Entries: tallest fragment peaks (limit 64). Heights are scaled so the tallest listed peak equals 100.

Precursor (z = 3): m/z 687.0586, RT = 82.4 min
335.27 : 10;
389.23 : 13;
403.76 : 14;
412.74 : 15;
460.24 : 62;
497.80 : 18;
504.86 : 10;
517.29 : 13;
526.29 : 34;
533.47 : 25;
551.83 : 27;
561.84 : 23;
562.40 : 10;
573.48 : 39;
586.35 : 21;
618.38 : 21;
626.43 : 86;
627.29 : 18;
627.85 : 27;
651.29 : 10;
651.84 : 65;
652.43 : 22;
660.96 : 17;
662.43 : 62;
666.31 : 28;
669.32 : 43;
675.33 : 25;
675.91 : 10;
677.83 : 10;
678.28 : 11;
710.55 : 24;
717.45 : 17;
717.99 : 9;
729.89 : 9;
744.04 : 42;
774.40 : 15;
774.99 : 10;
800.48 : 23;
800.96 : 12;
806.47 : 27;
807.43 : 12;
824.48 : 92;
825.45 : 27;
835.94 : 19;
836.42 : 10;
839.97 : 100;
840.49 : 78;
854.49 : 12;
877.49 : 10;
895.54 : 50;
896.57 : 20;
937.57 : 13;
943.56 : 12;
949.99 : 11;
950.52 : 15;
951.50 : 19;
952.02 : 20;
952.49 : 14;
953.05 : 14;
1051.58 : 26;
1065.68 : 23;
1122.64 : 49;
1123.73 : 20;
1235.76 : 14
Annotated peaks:
* 389.23 = y3 +TLR
* 460.24 = y4 +A
* 573.48 = y5 +L
* 710.55 = y6 +H
* 895.54 = y8 +AN
* 504.86 = y9^2 +L
* 1065.68 = y10 +G
* 533.47 = y10^2
* 1122.64 = y11 +G
* 561.84 = y11^2
* 669.32 = y13^2 +TI
* 717.45 = y14^2 +P
* 626.43 = b3 +(+304.21)-SYA
* 937.57 = b6 +PTI
* 1051.58 = b8 +GG
* 526.29 = b8^2
* 675.33 = b11^2 +LAN
* 744.04 = b12^2 +H
* 800.48 = b13^2 +L
* 835.94 = b14^2 +A
* 517.29 = b8-18^2
* 618.38 = y12^2 or b10^2
* 806.47 = b5-18 or y7-18
* 824.48 = y7 or b5
* 877.49 = b15-18^2 or y8-18
* 1235.76 = y12 or b10
* 627.29 = b3 isotope
* 896.57 = y8 isotope
* 1123.73 = y11 isotope
Peptide call: (+304.21)-SYAPTIGGLANHLATLR
Match probability: 99%
Modified residues: a TMTpro tag on the N-terminus | Molecular formula: C86[13C]7H152N24[15N]2O26 | Intensity explained: 53% | Bonds covered: 10 of 16 | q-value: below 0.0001 | Taxon: Streptomyces formicae | Order not shown by the fragments: S1-A3, T5-I6, A10-N11, T15-R17

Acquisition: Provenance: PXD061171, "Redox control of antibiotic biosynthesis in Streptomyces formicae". Taxon: Streptomyces formicae. The sample: material: whole-cell biomass; medium: SFM agar; time: 5 days growth. The digestion used trypsin. Acquisition: CID on Orbitrap Eclipse. Fragment masses are of low resolution, good to about 0.5 m/z.